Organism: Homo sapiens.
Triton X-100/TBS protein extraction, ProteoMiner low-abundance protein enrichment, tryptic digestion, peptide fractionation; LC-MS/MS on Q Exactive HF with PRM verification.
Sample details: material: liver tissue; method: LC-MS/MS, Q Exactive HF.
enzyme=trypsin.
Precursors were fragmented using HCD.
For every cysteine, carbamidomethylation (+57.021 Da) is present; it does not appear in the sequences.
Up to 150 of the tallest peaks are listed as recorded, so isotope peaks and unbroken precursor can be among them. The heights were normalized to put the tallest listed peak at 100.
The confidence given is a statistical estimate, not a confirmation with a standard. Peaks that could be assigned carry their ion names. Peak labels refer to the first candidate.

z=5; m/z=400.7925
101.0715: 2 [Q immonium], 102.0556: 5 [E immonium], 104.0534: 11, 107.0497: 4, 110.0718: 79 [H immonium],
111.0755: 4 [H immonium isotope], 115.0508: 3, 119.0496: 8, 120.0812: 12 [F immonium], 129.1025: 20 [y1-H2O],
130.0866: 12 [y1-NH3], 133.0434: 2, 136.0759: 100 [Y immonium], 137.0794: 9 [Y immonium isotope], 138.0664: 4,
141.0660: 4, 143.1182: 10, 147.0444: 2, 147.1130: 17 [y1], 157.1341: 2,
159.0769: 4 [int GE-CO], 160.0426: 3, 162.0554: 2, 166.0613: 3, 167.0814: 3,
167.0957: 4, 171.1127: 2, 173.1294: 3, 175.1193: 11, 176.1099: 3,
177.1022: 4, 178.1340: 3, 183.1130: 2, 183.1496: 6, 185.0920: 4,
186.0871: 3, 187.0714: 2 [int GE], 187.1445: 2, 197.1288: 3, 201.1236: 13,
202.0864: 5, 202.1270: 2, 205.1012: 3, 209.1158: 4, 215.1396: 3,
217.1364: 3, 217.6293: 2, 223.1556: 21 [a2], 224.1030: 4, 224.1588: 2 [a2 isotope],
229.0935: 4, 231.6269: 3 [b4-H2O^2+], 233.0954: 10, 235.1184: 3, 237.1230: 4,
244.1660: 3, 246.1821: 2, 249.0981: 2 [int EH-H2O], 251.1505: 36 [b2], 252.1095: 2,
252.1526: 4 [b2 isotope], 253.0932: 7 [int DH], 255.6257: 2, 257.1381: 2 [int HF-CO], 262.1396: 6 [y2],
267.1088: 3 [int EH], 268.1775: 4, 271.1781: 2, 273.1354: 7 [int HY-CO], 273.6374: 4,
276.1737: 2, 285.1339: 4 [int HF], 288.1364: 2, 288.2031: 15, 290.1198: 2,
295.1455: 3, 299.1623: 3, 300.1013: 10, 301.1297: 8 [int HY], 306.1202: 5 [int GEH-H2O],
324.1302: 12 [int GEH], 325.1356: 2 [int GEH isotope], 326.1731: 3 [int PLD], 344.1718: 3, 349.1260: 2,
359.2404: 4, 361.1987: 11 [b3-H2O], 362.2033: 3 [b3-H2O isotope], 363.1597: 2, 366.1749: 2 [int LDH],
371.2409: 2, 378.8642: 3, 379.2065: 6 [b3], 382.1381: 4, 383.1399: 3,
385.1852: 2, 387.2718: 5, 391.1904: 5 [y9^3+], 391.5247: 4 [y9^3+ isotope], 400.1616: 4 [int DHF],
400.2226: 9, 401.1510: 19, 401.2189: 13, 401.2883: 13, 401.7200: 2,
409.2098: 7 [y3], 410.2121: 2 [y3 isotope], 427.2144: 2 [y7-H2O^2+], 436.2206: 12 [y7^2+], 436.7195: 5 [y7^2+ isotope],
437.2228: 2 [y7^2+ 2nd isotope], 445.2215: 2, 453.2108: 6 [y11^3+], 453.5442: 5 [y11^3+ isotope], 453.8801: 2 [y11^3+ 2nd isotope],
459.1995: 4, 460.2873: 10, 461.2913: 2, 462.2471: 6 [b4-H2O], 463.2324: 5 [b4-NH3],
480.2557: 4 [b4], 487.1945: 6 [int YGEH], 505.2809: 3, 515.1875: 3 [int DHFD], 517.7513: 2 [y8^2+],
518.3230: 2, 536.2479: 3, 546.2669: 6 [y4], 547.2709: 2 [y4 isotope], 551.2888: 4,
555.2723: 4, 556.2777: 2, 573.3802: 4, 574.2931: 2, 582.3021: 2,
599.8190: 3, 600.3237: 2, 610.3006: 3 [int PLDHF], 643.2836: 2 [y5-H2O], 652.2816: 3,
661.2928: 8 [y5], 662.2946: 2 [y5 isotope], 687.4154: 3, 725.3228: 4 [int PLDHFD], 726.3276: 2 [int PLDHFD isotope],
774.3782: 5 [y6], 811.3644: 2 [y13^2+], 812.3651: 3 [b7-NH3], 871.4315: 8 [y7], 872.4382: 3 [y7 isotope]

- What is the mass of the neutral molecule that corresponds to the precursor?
  By the relation M = (m/z − 1.00728) × 5, M is 1998.926 Da.

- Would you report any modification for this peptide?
  No modifications to list.

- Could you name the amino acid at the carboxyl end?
  Lysine (K)

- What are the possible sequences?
  HLQTYGEHYPLDHFDK, 99%

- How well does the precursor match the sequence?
  The calculated m/z comes out at 400.7918, for an error of +1.8 ppm.

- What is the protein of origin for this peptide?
  2-oxoisovalerate dehydrogenase subunit alpha, mitochondrial (BCKDHA, P12694), residues 430 to 445.

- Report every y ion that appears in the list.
  y1, y2, y3, y4, y5, y6, y7, y8, y9, y11 and y13.